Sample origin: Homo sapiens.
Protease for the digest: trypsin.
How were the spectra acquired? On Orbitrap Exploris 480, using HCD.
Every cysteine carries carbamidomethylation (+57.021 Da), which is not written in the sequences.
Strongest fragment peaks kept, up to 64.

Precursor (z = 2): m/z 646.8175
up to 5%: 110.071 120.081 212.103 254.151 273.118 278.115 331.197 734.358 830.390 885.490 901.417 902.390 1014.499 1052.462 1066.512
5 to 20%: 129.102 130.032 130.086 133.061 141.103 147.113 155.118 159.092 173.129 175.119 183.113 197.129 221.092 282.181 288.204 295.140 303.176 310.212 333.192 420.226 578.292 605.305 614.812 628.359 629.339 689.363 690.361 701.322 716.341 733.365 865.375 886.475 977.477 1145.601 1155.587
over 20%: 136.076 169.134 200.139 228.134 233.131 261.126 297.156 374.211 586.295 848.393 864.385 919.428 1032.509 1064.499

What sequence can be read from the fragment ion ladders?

The precursor ion (m/z 646.8175, charge 2+) has a neutral mass of 1291.620 Da.

y series read C-terminus first; origin at water plus a proton (19.018):
y1 147.113: +128.095 = K
y2 333.192: +186.079 = W
y3 420.226: +87.034 = S
y5 605.305: +185.079 = a gap, perhaps A + N, or G + Q
y6 733.365: +128.060 = Q
y7 848.393: +115.028 = D
y8 919.428: +71.035 = A
y9 1032.509: +113.081 = L/I
y10 1145.601: +113.092 = L/I
Remaining mass between the last y ion and MH+: 147.03 = M(+15.99)

b fragments, read from the N-terminus, starting with one proton (1.007):
b2 261.126: +260.119 = a gap, perhaps L/I + M(+15.99), or P + Y
b3 374.211: +113.085 = L/I

Combined: M[+15.9949]LLADQ[gap 185.079]SWK. These steps give only the mass of each gap. L = Leu or Ile.

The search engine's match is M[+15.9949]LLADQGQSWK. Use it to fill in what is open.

GQ accounts for the 185.079 gap (calc. 185.080).
Whole peptide: calculated 1291.623 Da, measured 1291.620.

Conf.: almost certain
Peak assignments:
ion	m/z
y1-H2O	129.102
y1-NH3	130.086
y1	147.113
immonium W	159.092
b2-CH4SO	197.129
a2	233.131
b2	261.126
int(GQS)	273.118
b3-CH4SO	310.212
y2	333.192
b3	374.211
y3	420.226
y5	605.305
y6-NH3	716.341
y6	733.365
y7-H2O	830.390
y7	848.393
y8-H2O	901.417
y8-NH3	902.390
y8	919.428
y9-H2O	1014.499
y9	1032.509
y10	1145.601